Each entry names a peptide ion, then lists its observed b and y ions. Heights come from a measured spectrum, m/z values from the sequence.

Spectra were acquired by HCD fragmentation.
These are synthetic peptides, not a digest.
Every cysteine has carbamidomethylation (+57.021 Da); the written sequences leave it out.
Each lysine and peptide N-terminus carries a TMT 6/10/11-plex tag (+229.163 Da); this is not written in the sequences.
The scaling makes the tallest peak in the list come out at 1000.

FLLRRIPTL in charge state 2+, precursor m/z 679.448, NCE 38
[233.1496, 83] <y2>
[330.2024, 750] <y3>
[377.2386, 667] <b1>
[380.2576, 83] <b4²⁺>
[443.2864, 83] <y4>
[458.3081, 1000] <b5²⁺>
[490.3227, 500] <b2>
[491.3320, 167] <y8²⁺>
[514.8502, 333] <b6²⁺>
[563.3765, 167] <b7²⁺>
[599.3875, 333] <y5>
[603.4067, 333] <b3>
[613.9004, 667] <b8²⁺>
[755.4886, 83] <y6>
[759.5079, 167] <b4>

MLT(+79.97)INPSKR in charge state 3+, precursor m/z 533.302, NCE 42
[175.1190, 880] <y1>
[266.6920, 70] <y2²⁺>
[310.2081, 50] <y3²⁺>
[358.7345, 1000] <y4²⁺>
[361.2107, 910] <b1>
[415.7559, 310] <y5²⁺>
[472.2979, 490] <y6²⁺>
[474.2948, 670] <b2>
[532.3768, 40] <y2>
[716.4617, 350] <y4>
[830.5046, 200] <y5>

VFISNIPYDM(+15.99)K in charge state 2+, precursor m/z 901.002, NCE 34
[329.2386, 867] <b1>
[376.2757, 267] <y1>
[449.7307, 17] <y5²⁺>
[476.3070, 717] <b2>
[523.3112, 400] <y2>
[589.3911, 600] <b3>
[638.3381, 67] <y3>
[676.4232, 267] <b4>
[790.4661, 883] <b5>
[801.4014, 17] <y4>
[898.4542, 650] <y5>
[903.5501, 1000] <b6>
[1011.5382, 50] <y6>
[1125.5812, 33] <y7>
[1163.6663, 33] <b8>
[1212.6132, 117] <y8>
[1278.6931, 233] <b9>
[1325.6973, 50] <y9>
[1472.7656, 67] <y10>

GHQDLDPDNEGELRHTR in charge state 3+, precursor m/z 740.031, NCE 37
[175.1190, 1000] <y1>
[212.6289, 50] <b2²⁺>
[276.1666, 170] <y2>
[276.6582, 210] <b3²⁺>
[287.1917, 350] <b1>
[334.1717, 760] <b4²⁺>
[341.7090, 260] <y5²⁺>
[413.2256, 330] <y3>
[424.2506, 730] <b2>
[434.7410, 250] <y7²⁺>
[448.2272, 260] <b6²⁺>
[499.2623, 50] <y8²⁺>
[552.3091, 340] <b3>
[556.2838, 640] <y9²⁺>
[569.3267, 60] <y4>
[613.7972, 40] <y10²⁺>
[662.3237, 790] <y11²⁺>
[667.3361, 920] <b4>
[675.8098, 30] <b10²⁺>
[682.4107, 50] <y5>
[776.3792, 40] <y13²⁺>
[780.4202, 150] <b5>
[868.4748, 60] <y7>
[895.4471, 930] <b6>
[1022.4877, 50] <b16²⁺>
[1107.5269, 90] <b8>
[1111.5603, 40] <y9>
[1323.6400, 140] <y11>

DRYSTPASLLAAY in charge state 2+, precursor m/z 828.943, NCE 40
[182.0812, 280] <y1>
[253.1183, 130] <y2>
[345.1971, 50] <b1>
[475.2507, 20] <b6²⁺>
[501.2982, 30] <b2>
[510.7692, 260] <b7²⁺>
[554.2852, 1000] <b8²⁺>
[610.8273, 610] <b9²⁺>
[664.3616, 10] <b3>
[667.3693, 210] <b10²⁺>
[702.8879, 90] <b11²⁺>
[738.4064, 10] <b12²⁺>
[751.3936, 10] <b4>
[852.4413, 40] <b5>
[993.5251, 20] <y10>
[1020.5312, 40] <b7>
[1107.5632, 200] <b8>
[1220.6472, 100] <b9>
[1333.7313, 10] <b10>

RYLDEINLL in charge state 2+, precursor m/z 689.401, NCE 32
[132.1019, 20] <y1>
[245.1860, 90] <y2>
[359.2289, 10] <y3>
[386.2713, 20] <b1>
[389.2265, 290] <b4²⁺>
[453.7478, 230] <b5²⁺>
[510.2898, 120] <b6²⁺>
[567.3113, 1000] <b7²⁺>
[601.3555, 20] <y5>
[623.8533, 300] <b8²⁺>
[662.4187, 10] <b3>
[777.4457, 80] <b4>
[906.4882, 80] <b5>
[1019.5723, 50] <b6>
[1133.6152, 140] <b7>

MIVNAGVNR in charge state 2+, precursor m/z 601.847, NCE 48
[175.1190, 710] <y1>
[289.1619, 110] <y2>
[361.2107, 1000] <b1>
[388.2303, 40] <y3>
[445.2518, 100] <y4>
[474.2948, 820] <b2>
[516.2889, 130] <y5>
[573.3632, 450] <b3>
[630.3318, 100] <y6>
[687.4061, 460] <b4>
[729.4002, 110] <y7>
[758.4432, 120] <b5>
[815.4647, 180] <b6>
[842.4843, 80] <y8>

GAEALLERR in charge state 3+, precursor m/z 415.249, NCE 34
[166.1137, 1000] <y2²⁺>
[175.1190, 610] <y1>
[230.6350, 40] <y3²⁺>
[287.1770, 80] <y4²⁺>
[331.2201, 100] <y2>
[343.7190, 70] <y5²⁺>
[358.2288, 220] <b2>
[379.2376, 410] <y6²⁺>
[443.7589, 20] <y7²⁺>
[460.2627, 100] <y3>
[479.2774, 20] <y8²⁺>
[487.2714, 520] <b3>
[535.3138, 100] <b8²⁺>
[558.3085, 520] <b4>
[573.3467, 60] <y4>
[671.3926, 150] <b5>
[784.4766, 30] <b6>
[913.5192, 40] <b7>

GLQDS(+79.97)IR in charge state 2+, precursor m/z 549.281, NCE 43
[175.1190, 1000] <y1>
[287.1917, 220] <b1>
[288.2030, 230] <y2>
[400.2757, 310] <b2>
[528.3343, 310] <b3>
[643.3613, 250] <b4>

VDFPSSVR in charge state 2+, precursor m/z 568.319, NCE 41
[175.1190, 590] <y1>
[274.1874, 70] <y2>
[329.2386, 150] <b1>
[361.2194, 40] <y3>
[444.2656, 820] <b2>
[448.2514, 20] <y4>
[545.3042, 190] <y5>
[591.3340, 570] <b3>
[688.3867, 40] <b4>
[692.3726, 1000] <y6>
[775.4188, 130] <b5>
[807.3995, 140] <y7>
[862.4508, 150] <b6>

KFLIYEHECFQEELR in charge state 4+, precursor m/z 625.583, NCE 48
[175.1190, 370] <y1>
[288.2030, 300] <y2>
[294.2177, 130] <b1²⁺>
[367.7519, 390] <b2²⁺>
[417.2456, 80] <y3>
[424.2939, 1000] <b3²⁺>
[463.9480, 60] <b7³⁺>
[480.8360, 610] <b4²⁺>
[506.9622, 30] <b8³⁺>
[546.2882, 60] <y4>
[562.3676, 260] <b5²⁺>
[587.4281, 70] <b1>
[626.8889, 260] <b6²⁺>
[674.3468, 60] <y5>
[695.4184, 10] <b7²⁺>
[734.4965, 60] <b2>
[759.9397, 10] <b8²⁺>
[821.4152, 70] <y6>
[847.5806, 70] <b3>
[960.6647, 40] <b4>
[981.4459, 50] <y7>
[1110.4884, 30] <y8>
[1123.7280, 20] <b5>
[1252.7705, 20] <b6>